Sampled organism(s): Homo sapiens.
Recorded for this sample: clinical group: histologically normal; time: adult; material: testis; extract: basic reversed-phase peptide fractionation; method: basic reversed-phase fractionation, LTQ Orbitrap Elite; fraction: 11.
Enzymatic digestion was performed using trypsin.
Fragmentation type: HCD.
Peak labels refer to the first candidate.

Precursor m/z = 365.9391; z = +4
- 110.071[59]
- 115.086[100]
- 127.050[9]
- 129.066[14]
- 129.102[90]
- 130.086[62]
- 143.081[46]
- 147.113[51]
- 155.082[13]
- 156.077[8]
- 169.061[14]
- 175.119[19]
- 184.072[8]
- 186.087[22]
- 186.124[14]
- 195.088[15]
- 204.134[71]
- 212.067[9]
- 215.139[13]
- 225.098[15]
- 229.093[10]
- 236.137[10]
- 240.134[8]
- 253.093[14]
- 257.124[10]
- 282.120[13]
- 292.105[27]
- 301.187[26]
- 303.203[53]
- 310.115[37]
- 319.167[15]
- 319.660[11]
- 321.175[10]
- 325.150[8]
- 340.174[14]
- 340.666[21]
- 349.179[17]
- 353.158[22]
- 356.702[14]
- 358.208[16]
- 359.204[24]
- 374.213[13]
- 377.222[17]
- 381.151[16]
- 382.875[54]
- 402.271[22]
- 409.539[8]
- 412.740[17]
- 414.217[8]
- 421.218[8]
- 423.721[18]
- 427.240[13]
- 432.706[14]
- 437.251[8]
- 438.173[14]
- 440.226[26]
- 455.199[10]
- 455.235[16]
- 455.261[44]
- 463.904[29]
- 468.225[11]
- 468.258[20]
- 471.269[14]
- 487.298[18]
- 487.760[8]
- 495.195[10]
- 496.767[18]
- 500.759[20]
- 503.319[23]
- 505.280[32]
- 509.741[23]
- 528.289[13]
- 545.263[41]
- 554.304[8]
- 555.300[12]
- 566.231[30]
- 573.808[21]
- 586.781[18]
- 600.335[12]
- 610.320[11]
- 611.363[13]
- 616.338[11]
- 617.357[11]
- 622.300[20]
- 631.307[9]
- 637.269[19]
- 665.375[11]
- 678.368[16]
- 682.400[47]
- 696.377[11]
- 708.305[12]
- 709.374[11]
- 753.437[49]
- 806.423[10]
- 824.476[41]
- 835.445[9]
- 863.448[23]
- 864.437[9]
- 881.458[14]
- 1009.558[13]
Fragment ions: [(115.086, "a2"), (129.102, "y1-H2O"), (204.134, "y2"), (130.086, "y1-NH3"), (110.071, "imm H"), (382.875, "y12(3+)"), (147.113, "y1"), (753.437, "y8"), (682.400, "y7"), (143.081, "b2"), (455.261, "y5"), (824.476, "y9"), (310.115, "int. GDH"), (505.280, "y11(2+)"), (463.904, "y15(3+)"), (301.187, "y3"), (440.226, "y14(3+)"), (186.087, "int. GQ"), (573.808, "y12(2+)"), (468.258, "y10-NH3(2+)"), (637.269, "b7"), (496.767, "y11-NH3(2+)"), (412.740, "y9(2+)"), (377.222, "y8(2+)"), (358.208, "y4"), (381.151, "int. AGDH"), (225.098, "int. DH-CO"), (195.088, "int. HG"), (186.124, "y2-H2O"), (253.093, "int. DH"), (438.173, "int. DHGQ"), (129.066, "int. AG"), (611.363, "y6"), (155.082, "int. PG"), (1009.558, "y11"), (708.305, "b8"), (665.375, "y7-NH3"), (257.124, "int. GQA"), (421.218, "y13(3+)")]
Top hit: AAGDHGQAAARPGPGK 0.99
PTMs: none
Theoretical neutral mass: 1459.7280 Da
Share of listed intensity explained: 57%
Protein match: Testis-specific Y-encoded-like protein 5 (TSPYL5, Q86VY4)